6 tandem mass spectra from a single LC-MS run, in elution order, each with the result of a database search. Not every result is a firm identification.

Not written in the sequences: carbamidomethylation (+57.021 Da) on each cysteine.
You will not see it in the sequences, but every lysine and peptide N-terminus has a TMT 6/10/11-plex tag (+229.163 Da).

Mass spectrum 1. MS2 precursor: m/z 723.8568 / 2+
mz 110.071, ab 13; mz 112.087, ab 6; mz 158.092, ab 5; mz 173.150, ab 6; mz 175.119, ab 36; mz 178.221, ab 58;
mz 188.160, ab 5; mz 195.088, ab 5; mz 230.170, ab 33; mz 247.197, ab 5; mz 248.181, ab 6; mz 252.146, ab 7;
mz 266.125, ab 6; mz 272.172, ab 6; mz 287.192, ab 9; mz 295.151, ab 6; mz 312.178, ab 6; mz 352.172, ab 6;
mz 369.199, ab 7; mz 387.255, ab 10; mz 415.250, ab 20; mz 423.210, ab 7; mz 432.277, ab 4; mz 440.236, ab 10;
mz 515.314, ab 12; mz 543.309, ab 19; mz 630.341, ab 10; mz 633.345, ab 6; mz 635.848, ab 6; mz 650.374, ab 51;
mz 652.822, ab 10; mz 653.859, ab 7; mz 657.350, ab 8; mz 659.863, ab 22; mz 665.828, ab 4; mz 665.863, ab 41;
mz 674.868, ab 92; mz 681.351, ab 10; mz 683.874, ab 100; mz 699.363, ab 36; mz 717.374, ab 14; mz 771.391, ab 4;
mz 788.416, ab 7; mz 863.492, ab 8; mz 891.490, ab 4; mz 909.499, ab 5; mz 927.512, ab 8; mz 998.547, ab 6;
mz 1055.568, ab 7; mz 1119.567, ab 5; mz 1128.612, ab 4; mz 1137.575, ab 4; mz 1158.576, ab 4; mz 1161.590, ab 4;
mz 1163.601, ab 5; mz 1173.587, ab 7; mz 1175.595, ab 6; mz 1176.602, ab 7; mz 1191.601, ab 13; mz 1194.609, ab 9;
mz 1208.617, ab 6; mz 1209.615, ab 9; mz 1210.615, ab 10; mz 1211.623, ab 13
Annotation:
175.119: y1 +R
312.178: y2 +H
369.199: y3 +G
440.236: y4 +A
650.374: y6 +PI
287.192: b1 +G
415.250: b2 +Q
543.309: b3 +Q
630.341: b4 +S
158.092: y1-NH3
295.151: y2-NH3
352.172: y3-NH3
423.210: y4-NH3
633.345: y6-NH3
699.363: b5-H3PO4
909.499: b7-H3PO4
387.255: a2
515.314: a3
674.868: prec-H3PO4 2+
195.088: GH internal
266.125: AGH internal
110.071: immonium H
112.087: immonium R-NH3
230.170: whole tag
Interpretation: GQQSS(+79.97)PIAGHR (99%)
Calculated monoisotopic mass: 1445.6979 Da; From protein: Structure-specific endonuclease subunit SLX4 (Slx4, Q6P1D7)

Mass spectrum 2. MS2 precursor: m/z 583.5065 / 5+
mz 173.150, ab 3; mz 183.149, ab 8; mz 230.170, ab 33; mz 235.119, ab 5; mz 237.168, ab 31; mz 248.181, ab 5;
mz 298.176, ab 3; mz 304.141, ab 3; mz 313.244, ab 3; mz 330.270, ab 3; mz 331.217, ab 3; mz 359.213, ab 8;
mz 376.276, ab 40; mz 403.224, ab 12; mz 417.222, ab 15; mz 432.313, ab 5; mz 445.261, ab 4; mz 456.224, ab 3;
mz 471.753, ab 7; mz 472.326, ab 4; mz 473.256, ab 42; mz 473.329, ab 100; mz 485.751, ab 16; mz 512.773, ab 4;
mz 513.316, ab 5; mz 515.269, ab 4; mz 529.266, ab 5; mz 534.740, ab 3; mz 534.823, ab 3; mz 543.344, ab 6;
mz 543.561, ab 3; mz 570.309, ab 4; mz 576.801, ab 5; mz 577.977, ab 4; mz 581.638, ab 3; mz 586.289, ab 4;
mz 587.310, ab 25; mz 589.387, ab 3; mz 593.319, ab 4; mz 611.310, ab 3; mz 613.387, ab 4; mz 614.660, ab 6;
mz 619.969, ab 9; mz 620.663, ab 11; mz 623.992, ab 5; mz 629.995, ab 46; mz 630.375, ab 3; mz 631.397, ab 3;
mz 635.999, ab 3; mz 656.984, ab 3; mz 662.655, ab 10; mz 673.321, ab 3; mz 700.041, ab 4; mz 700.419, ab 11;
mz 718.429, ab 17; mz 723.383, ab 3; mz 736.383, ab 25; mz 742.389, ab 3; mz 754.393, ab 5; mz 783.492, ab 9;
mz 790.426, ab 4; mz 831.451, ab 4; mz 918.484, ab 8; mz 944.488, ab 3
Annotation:
376.276: y1 +K
473.329: y2 +P
237.168: y2 2+
631.397: y4 +GT
718.429: y5 +S
359.213: b1 +E
473.256: b2 +N
570.309: b3 +P
534.740: b7 2+
619.969: b13 3+
662.655: b14 3+ +Q
613.387: y4-H2O
700.419: y5-H2O
736.383: b5-H3PO4
485.751: b7-H3PO4 2+
529.266: b8-H3PO4 2+
586.289: b9-H3PO4 2+
673.321: b11-H3PO4 2+
944.488: b14-H3PO4 2+
331.217: a1
445.261: a2
235.119: PH internal
298.176: PLS internal
543.344: GKQ internal
630.375: SGKQ internal
230.170: whole tag
Interpretation: ENPPS(+79.97)PHSNSSGKQPLSGTPK (98%)
Calculated monoisotopic mass: 2912.5002 Da; From protein: Swi5-dependent recombination DNA repair protein 1 homolog (Sfr1, Q8BP27)

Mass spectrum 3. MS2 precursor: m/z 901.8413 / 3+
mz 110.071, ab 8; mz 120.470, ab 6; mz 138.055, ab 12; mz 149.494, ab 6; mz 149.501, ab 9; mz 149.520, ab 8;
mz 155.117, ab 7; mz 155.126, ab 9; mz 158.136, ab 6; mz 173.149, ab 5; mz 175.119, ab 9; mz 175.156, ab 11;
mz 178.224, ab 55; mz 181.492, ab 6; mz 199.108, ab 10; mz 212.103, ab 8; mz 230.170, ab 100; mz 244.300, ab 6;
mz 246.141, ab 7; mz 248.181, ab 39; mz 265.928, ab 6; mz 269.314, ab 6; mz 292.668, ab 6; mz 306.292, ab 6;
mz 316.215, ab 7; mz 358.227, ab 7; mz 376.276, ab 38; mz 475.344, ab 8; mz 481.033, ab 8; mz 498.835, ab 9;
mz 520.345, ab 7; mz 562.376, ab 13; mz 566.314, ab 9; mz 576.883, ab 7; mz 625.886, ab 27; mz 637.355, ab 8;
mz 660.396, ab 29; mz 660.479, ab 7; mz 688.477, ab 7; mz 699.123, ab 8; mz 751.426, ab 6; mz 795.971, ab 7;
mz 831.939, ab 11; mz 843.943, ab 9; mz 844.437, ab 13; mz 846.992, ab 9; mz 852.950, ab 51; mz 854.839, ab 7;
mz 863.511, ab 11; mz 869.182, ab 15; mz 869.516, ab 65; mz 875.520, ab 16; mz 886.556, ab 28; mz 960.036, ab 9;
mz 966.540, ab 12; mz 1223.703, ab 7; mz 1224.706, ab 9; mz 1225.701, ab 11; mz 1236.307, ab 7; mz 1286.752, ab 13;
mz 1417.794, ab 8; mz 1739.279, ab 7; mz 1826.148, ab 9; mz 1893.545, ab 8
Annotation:
376.276: y1 +K
475.344: y2 +V
562.376: y3 +S
886.556: y6 +PNI
1286.752: y10
688.477: b2 +TK
625.886: b7 2+
660.396: b8-H3PO4 2+
660.479: a2
869.182: prec-H3PO4 3+
230.170: whole tag
Interpretation: TKPPRPDS(+79.97)PTTTPNISVK (90%)
Calculated monoisotopic mass: 2702.4977 Da; From protein: ETS-related transcription factor Elf-1 (Elf1, Q60775)

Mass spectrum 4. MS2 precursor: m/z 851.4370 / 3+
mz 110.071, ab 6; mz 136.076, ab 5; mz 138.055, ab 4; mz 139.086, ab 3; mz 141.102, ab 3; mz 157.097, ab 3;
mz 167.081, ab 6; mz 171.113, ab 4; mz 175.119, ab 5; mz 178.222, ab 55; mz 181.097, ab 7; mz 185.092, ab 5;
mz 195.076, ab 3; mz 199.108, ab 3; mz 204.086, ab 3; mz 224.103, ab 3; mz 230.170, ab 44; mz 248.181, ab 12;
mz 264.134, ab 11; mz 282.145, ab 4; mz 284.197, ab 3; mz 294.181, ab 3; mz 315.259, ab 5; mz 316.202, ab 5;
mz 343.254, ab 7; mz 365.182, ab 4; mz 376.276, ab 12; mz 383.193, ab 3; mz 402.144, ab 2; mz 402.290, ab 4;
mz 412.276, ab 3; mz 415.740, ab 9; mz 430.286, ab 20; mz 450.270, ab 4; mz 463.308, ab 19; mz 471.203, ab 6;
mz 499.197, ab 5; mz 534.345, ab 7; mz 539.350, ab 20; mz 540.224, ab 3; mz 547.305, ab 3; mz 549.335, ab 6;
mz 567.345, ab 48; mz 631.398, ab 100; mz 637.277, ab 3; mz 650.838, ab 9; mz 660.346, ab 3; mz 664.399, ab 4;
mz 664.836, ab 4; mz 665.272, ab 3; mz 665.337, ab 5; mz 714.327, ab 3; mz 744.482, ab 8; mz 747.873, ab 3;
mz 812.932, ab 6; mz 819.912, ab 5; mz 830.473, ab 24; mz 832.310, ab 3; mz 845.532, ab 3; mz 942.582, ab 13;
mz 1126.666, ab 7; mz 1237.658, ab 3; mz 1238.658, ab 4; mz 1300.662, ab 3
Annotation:
376.276: y1 +K
463.308: y2 +S
534.345: y3 +A
631.398: y4 +P
316.202: y4 2+
744.482: y5 +I
845.532: y6 +T
942.582: y7 +P
1126.666: y9 +PS
812.932: y14 2+
343.254: b1 +L
430.286: b2 +S
567.345: b3 +H
664.399: b4 +P
412.276: b2-H2O
549.335: b3-H2O
830.473: b6-H3PO4
415.740: b6-H3PO4 2+
664.836: b11-H3PO4 2+
315.259: a1
402.290: a2
539.350: a3
157.097: PS-CO internal
167.081: PS-H2O internal
171.113: PT-CO internal
181.097: PT-H2O internal
185.092: PS internal
199.108: PT internal
264.134: PPS-H2O internal
282.145: PPS internal
383.193: PSPT internal
402.144: PSGC internal
499.197: PPSGC internal
110.071: immonium H
230.170: whole tag
665.337: b11-H3PO4 2+ M+1
Interpretation: LSHPPS(+79.97)PPSGCPSPTIPASK (99%)
Calculated monoisotopic mass: 2551.2912 Da; From protein: Putative Polycomb group protein ASXL2 (Asxl2, Q8BZ32)

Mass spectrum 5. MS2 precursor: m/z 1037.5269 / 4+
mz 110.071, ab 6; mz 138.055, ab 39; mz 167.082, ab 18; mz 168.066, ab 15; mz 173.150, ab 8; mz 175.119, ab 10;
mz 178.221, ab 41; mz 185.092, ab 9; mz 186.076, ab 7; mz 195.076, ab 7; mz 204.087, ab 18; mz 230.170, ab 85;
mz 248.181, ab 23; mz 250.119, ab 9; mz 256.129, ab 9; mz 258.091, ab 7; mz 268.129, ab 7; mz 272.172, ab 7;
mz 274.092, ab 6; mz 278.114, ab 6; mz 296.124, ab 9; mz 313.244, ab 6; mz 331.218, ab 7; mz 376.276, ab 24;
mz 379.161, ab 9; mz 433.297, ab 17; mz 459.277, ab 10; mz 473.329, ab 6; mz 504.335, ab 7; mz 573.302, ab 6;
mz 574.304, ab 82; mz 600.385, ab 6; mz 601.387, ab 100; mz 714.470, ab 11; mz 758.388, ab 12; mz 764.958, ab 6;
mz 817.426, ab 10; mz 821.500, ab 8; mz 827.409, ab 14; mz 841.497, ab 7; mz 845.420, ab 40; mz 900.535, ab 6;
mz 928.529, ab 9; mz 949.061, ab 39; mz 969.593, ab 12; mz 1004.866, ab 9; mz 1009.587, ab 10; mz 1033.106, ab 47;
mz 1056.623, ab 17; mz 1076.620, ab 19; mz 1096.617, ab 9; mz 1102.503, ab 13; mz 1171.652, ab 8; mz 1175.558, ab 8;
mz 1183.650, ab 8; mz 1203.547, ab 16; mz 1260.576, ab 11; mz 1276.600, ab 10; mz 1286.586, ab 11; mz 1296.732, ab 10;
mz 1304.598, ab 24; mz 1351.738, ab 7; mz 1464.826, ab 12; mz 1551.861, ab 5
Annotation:
376.276: y1 +K
433.297: y2 +G
504.335: y3 +A
601.387: y4 +P
714.470: y5 +I
969.593: y8 +PSA
1056.623: y9 +S
1171.652: y10 +D
764.958: y11 2+ +K
821.500: y12 2+ +I
900.535: y14 2+ +SA
949.061: y15 2+ +P
1033.106: y17 2+ +PA
1076.620: y18 2+ +S
331.218: b1 +T
459.277: b2 +Q
574.304: b3 +D
758.388: b5 +PS
845.420: b6 +S
1102.503: b8 +PC
1203.547: b9 +T
1304.598: b10 +T
827.409: b6-H2O
1286.586: b10-H2O
817.426: a6
1175.558: a9
1276.600: a10
167.082: PS-H2O internal
185.092: PS internal
256.129: SPA internal
258.091: PC internal
841.497: PSAIKD internal
230.170: whole tag
Interpretation: TQDPSSPCTTPS(+79.97)PTTQSPAPSAIKDSPSAIPAGK (75%); else TQDPSSPCTTPSPT(+79.97)TQSPAPSAIKDSPSAIPAGK (10%); else TQDPSSPCTTPSPTTQS(+79.97)PAPSAIKDSPSAIPAGK (5%); else TQDPSSPCTTPSPTT(+79.97)QSPAPSAIKDSPSAIPAGK (5%)
The peaks do not settle the modification site.
From protein: Chromatin assembly factor 1 subunit B (Chaf1b, Q9D0N7)

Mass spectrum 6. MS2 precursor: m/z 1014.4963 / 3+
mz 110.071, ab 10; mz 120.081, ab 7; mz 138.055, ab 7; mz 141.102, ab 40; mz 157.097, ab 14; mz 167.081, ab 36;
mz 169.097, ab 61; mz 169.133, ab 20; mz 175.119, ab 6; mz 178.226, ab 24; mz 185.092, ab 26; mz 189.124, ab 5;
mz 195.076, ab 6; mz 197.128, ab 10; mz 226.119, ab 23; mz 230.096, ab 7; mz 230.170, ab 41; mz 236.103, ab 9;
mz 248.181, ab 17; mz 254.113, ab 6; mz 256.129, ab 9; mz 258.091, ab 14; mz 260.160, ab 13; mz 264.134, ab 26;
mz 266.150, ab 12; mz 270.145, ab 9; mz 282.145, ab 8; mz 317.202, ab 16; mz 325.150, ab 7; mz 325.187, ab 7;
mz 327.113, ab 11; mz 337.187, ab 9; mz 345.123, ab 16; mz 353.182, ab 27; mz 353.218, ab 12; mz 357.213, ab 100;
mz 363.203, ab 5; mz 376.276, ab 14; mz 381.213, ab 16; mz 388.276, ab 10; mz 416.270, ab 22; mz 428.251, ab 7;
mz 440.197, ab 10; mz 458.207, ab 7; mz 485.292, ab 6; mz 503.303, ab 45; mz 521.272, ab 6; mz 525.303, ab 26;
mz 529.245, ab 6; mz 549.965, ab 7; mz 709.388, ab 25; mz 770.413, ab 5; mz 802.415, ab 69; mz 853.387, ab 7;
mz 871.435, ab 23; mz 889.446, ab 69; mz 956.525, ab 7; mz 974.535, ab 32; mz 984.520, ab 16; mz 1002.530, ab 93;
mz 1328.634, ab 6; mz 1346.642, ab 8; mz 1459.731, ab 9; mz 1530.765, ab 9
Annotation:
189.124: y2 +GL
260.160: y3 +A
357.213: y4 +P
428.251: y5 +A
525.303: y6 +P
709.388: y8 +PS
317.202: b1 +S
416.270: b2 +V
503.303: b3 +S
802.415: b6 +PSD
889.446: b7 +S
1002.530: b8 +L
1346.642: b11 +PCS
1459.731: b12 +L
1530.765: b13 +A
974.535: y11-H3PO4
485.292: b3-H2O
871.435: b7-H2O
984.520: b8-H2O
1328.634: b11-H2O
388.276: a2
141.102: PA-CO internal
157.097: SP-CO internal
167.081: SP-H2O internal
169.097: PA internal
169.133: PV-CO internal
185.092: SP internal
197.128: PV internal
226.119: PAG internal
230.096: PC-CO internal
256.129: SPA internal
258.091: PC internal
264.134: PSP-H2O internal
266.150: PAP internal
282.145: PSP internal
327.113: PCS-H2O internal
337.187: PAPA internal
345.123: PCS internal
353.182: PSPA internal
381.213: PVPS internal
458.207: SLPC internal
521.272: PSPAPA internal
529.245: PCSLA internal
230.170: whole tag
Interpretation: SVSPSDSLPCSLAGSPTPS(+79.97)PVPSPAPAGL (65%); else SVSPSDSLPCSLAGS(+79.97)PTPSPVPSPAPAGL (20%); else SVSPSDSLPCSLAGSPT(+79.97)PSPVPSPAPAGL (10%)
The peaks do not settle the modification site.
From protein: Krueppel-like factor 16 (Klf16, P58334)

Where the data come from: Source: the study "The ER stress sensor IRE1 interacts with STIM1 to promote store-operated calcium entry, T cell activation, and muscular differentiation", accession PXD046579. Sample: Mus musculus. The digestion used trypsin. Acquisition: HCD on Orbitrap Fusion Lumos.